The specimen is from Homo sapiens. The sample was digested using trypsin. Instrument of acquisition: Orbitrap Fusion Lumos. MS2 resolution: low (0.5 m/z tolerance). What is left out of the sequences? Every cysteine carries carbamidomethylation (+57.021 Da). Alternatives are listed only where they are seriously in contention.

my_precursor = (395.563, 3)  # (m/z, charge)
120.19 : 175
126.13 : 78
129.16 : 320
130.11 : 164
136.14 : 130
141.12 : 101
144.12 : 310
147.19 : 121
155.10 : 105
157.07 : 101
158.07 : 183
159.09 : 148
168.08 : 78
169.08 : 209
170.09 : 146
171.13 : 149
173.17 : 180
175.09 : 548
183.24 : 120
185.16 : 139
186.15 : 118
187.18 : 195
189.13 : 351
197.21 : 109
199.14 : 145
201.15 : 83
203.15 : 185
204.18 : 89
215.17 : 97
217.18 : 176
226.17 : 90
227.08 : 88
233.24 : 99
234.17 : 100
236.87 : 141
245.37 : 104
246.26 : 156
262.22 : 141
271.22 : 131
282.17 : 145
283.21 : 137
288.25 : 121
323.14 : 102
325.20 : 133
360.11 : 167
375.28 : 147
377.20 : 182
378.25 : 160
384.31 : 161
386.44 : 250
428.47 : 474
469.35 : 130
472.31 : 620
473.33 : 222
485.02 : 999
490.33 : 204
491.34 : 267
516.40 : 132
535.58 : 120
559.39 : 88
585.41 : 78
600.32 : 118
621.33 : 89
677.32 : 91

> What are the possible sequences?
DTLNRIPSLR
Est. probability: 99%

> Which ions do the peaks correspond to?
{"y1": 175.09, "y2": 288.25, "y3": 375.28, "y4": 472.31, "y5": 585.41, "y7(2+)": 428.47, "y8(2+)": 485.02, "y9(2+)": 535.58, "b2": 217.18, "b5": 600.32, "a2": 189.13, "y4+i": 473.33}

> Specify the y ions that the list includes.
y1, y2, y3, y4, y5, y7, y8 and y9.

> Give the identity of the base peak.
The peak at m/z 485.02 is the ion y8(2+), which here means the last 8 residues (LNRIPSLR), charge 2+.

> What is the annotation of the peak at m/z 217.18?
The identity of the m/z 217.18 peak is b2: the first 2 residues (DT), charge 1+.

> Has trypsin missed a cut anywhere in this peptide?
1; cleavage was missed after R5.